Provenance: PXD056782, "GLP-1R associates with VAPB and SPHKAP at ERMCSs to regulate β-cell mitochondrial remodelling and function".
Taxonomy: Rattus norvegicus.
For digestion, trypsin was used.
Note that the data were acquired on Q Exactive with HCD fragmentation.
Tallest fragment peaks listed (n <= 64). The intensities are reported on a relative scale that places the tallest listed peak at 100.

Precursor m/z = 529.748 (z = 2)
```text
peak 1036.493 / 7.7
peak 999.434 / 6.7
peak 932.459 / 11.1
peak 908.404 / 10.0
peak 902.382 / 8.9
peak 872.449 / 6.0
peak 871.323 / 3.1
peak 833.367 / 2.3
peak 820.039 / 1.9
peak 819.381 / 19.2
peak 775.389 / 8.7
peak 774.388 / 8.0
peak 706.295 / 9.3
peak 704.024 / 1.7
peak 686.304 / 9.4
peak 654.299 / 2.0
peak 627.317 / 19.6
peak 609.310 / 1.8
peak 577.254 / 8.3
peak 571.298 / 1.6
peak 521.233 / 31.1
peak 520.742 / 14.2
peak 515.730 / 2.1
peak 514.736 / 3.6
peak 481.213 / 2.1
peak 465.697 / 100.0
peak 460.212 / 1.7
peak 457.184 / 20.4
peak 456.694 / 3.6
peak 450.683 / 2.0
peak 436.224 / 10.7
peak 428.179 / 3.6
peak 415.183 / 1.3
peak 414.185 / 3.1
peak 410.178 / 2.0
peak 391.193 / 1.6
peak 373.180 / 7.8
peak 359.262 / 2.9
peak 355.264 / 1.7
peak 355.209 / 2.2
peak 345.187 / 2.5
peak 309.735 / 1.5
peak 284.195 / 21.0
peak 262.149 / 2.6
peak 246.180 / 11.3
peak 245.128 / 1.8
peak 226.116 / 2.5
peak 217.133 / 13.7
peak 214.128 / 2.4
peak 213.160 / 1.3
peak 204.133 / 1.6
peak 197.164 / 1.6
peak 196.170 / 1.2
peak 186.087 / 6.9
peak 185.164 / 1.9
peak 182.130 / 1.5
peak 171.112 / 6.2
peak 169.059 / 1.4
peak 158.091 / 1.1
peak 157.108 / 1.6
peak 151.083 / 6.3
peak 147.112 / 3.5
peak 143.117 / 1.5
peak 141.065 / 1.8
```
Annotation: y1 (147.112), y2 (204.133), y6 (686.304), y8 (902.382), b3 (373.180), b4 (460.212), b7 2+ (428.179), b8 2+ (456.694), a3 (345.187), prec-H2O 2+ (520.742), prec-NH3 2+ (521.233)
Peptide matches:
1. RSESPFEGK and a sodium ion in place of a proton (+21.982 Da), position not fixed by the fragments (prob. 0.45)
Observed mass: 1057.481 Da